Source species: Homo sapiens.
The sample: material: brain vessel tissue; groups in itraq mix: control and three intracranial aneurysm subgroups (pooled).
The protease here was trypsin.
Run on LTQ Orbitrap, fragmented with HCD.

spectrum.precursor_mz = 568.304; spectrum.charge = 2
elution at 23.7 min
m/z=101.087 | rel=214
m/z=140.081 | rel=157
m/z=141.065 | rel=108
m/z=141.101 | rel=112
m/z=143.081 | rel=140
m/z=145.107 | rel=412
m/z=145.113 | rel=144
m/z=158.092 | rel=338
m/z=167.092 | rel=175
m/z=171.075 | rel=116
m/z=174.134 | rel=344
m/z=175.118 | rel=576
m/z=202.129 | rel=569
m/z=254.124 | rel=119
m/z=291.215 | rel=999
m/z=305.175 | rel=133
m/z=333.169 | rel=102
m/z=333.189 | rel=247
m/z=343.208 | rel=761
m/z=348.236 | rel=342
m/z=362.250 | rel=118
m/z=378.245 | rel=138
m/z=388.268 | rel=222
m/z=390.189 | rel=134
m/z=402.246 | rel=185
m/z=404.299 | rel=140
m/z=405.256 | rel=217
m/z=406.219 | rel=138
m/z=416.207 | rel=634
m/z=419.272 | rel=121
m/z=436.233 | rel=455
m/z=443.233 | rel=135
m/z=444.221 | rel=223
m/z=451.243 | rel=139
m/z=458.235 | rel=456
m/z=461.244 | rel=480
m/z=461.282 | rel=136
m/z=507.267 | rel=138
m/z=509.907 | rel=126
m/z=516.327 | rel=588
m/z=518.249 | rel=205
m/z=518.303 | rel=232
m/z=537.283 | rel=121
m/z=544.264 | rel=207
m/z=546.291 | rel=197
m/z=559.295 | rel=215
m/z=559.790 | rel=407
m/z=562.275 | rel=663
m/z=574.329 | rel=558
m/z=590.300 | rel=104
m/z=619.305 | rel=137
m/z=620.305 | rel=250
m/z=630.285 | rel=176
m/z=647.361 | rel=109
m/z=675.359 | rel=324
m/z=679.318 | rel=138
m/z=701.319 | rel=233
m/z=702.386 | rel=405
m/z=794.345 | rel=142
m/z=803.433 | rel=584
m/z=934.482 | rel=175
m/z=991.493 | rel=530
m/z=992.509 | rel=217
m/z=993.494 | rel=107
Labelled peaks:
175.118 → y1+
333.189 → y3+
461.244 → y4+
574.329 → y5+
702.386 → y6+
934.482 → y8+
202.129 → b1+
333.169 → b2+
562.275 → b4+
675.359 → b5+
158.092 → y1-NH3+
443.233 → y4-H2O+
444.221 → y4-NH3+
416.207 → b3-H2O+
544.264 → b4-H2O+
174.134 → a1+
305.175 → a2+
406.219 → a3+
647.361 → a5+
559.295 → precursor-H2O++
559.790 → precursor-NH3++
145.107 → tag ion
Candidate: (itraq4)-GMTQLQGTR
Reliability: 99%
PTMs: an iTRAQ 4-plex tag on the N-terminus
Chemical formula: C43[13C]3H82N15[15N]O15S
Share of listed intensity explained: 42%
From protein: Collagen alpha-3(VI) chain (COL6A3, P12111)
Residues: 2705-2713
Neutral mass: 1134.593 Da